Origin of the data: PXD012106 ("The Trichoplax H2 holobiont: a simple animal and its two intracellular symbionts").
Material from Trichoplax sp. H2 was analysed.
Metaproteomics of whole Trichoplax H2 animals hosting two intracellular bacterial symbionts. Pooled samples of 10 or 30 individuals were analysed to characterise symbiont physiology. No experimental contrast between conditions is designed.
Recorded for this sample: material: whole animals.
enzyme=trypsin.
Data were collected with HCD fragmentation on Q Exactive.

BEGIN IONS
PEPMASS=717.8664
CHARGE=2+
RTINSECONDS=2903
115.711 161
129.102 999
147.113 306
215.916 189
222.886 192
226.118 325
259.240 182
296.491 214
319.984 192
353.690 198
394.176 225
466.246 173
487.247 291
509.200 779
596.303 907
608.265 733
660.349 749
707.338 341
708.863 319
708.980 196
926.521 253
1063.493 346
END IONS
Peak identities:
y1-H2O 129.10
y10++ 596.30
y4 509.20
y11++ 660.35
y5 608.27
y9 1063.49
y6 707.34
b2-H2O 226.12
p-H2O++ 708.86
y1 147.11
b4 487.25
b8 926.52
y3 394.18
Peptide: DKKDQLVVDC(cam)SK
Reliability: high
Other possibilities: none found
Bonds covered: 9 of 11
Neutral mass: 1433.718 Da